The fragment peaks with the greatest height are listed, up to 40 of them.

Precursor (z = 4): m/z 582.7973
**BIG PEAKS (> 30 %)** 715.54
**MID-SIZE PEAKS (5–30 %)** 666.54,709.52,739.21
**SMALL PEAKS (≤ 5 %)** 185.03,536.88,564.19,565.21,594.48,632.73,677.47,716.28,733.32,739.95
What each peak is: [(594.48, "y14^3"), (666.54, "y16^3"), (715.54, "y17^3"), (709.52, "y17-H2O^3"), (716.28, "b7-H2O"), (536.88, "b10-H2O^2"), (739.21, "y18^3 or b13-H2O^2")]
Plausible peptides:
1. LAFTDVSIKN[+0.9840]FEEFFNLHR	40%
2. LAFTDVSIKNFEEFFN[+0.9840]LHR	40%
3. something unlisted	20%
Precursor neutral mass: 2327.160 Da

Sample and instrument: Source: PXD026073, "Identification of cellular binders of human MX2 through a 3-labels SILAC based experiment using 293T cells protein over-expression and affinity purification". The material is from Homo sapiens. Experimental condition: strain: 293T; material: cell lysate; extract: streptavidin affinity purification. The digesting enzyme was trypsin. Analysis was carried out on LTQ Orbitrap Velos. MS2 resolution: low (0.5 m/z tolerance).